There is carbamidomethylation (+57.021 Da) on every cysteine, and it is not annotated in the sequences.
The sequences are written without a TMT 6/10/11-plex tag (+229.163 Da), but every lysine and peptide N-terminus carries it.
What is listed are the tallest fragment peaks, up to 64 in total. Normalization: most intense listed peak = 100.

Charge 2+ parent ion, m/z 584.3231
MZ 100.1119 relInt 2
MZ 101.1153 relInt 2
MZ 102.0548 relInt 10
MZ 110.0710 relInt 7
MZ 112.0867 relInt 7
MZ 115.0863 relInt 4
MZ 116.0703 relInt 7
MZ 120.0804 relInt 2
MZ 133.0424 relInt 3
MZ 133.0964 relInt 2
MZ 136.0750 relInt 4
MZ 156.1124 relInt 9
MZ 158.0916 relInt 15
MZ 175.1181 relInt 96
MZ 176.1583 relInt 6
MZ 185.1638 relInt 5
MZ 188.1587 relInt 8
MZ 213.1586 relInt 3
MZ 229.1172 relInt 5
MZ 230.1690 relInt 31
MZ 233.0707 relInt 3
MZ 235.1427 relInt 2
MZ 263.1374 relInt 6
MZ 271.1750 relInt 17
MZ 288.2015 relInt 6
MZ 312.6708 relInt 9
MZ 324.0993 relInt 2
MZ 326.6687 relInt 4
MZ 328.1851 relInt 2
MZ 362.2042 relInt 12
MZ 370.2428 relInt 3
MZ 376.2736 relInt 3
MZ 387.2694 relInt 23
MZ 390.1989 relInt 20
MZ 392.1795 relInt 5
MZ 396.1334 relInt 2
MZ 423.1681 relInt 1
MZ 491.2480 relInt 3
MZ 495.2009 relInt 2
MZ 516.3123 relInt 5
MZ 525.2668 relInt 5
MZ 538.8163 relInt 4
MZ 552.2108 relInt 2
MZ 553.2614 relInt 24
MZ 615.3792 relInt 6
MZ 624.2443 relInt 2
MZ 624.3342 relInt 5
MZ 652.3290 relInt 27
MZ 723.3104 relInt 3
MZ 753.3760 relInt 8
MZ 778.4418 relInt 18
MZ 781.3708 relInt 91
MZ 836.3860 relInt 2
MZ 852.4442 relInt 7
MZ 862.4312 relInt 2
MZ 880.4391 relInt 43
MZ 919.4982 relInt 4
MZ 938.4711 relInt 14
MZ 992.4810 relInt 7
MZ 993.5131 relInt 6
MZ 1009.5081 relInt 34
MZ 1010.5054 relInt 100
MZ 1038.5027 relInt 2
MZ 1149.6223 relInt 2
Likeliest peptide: CYVEVIR (confidence 0.99)
Chemical formula: C49[13C]4H87N12[15N]O14S
Backbone bonds with an ion: 6 of 6
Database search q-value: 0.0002
Source protein: Golgi apparatus protein 1 (NEMVEDRAFT_v1g81294, A7RHA9)
Precursor neutral mass: 1166.632 Da
Marked peaks:
175.1181: y1
288.2015: y2
387.2694: y3
516.3123: y4
615.3792: y5
778.4418: y6
390.1989: b1
553.2614: b2
652.3290: b3
781.3708: b4
880.4391: b5
158.0916: y1-NH3
271.1750: y2-NH3
370.2428: y3-NH3
862.4312: b5-H2O
362.2042: a1
525.2668: a2
624.3342: a3
753.3760: a4
852.4442: a5
185.1638: internal VI-CO
213.1586: internal VI
229.1172: internal VE
235.1427: internal YV-CO
263.1374: internal YV
328.1851: internal VEV
392.1795: internal YVE
491.2480: internal YVEV
102.0548: Imm-E
112.0867: Imm-R-NH3
133.0424: Imm-C(cam)
136.0750: Imm-Y
230.1690: tag ion

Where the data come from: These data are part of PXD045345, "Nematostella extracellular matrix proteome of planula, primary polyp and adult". The specimen is from Nematostella vectensis. Conditions of this sample: material: decellularized mesoglea (extracellular matrix). Peptides were produced with trypsin as the protease. Measured on Q Exactive.